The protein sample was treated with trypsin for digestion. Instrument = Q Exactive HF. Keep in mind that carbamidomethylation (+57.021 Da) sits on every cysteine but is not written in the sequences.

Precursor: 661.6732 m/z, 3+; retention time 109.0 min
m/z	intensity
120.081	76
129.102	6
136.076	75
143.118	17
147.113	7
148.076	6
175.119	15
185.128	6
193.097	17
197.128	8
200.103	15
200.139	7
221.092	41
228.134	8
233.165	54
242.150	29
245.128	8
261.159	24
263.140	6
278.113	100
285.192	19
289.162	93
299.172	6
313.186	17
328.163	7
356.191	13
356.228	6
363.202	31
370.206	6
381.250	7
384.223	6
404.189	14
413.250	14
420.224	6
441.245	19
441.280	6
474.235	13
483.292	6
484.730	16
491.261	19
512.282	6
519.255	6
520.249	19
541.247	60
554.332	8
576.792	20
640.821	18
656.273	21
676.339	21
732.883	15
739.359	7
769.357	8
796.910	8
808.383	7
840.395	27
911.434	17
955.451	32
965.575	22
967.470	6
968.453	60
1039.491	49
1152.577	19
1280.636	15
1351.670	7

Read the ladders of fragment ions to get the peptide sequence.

A neutral mass of 1981.998 Da follows from the precursor at m/z 661.6732 with charge 3+.

Take water plus a proton (19.018) as the start and read the y series from the C-terminus:
y1 175.119: +156.101 = R
y2 289.162: +114.043 = N
y3 404.189: +115.027 = tentatively D
y4 541.247: +137.058 = H
y5 656.273: +115.026 = D
y6 769.357: +113.084 = L/I
y7 840.395: +71.038 = A
y8 911.434: +71.039 = A
y9 968.453: +57.019 = G
y10 1039.491: +71.038 = A
y11 1152.577: +113.086 = L/I
y? 1280.636: +128.059 = a gap that fits Q, or A + G (order open)
y? 1351.670: +71.034 = A
Intact peptide (MH+) less the final y ion: 631.34 = residues not identified by this step

Reading from the N-terminal end, the b series starts at a proton (1.007):
b2 221.092: +220.085 = a gap that fits G + Y (order open)
b3 278.113: +57.021 = G
b? 519.255: +241.142 = a gap that fits L/I + Q (order open)

Between the cleavages of b 519.255 and y 1351.670, by the precursor mass: 113.09 = L/I

Combined: <gap 220.085>G<gap 241.142>LA<gap 128.059>LAGAALDH<gap 115.027>NR. These steps give only the mass of each gap. Read L as L or I.

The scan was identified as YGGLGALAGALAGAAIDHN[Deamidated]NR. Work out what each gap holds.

- YG: calculated 220.085, observed 220.085
- LGA: calculated 241.143, observed 241.142
- GA: calculated 128.059, observed 128.059
- N[Deamidated]: calculated 115.027, observed 115.027
Total: 1981.997 Da calculated, 1981.998 Da from the precursor.

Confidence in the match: very likely
Peak identities: 136.076: imm. Y, 175.119: y1, 185.128: AL internal, 193.097: a2, 200.103: AGA internal, 221.092: b2, 228.134: GGL internal, 242.150: LGA internal, 278.113: b3, 289.162: y2, 299.172: GLGA internal, 313.186: GALA internal, 404.189: y3, 484.730: y9²⁺, 491.261: a6, 519.255: b6, 520.249: y10²⁺, 541.247: y4, 576.792: y11²⁺, 640.821: y13²⁺, 656.273: y5, 676.339: y14²⁺, 732.883: y15²⁺, 769.357: y6, 796.910: y17²⁺, 840.395: y7, 911.434: y8, 968.453: y9, 1039.491: y10, 1152.577: y11, 1280.636: y13, 1351.670: y14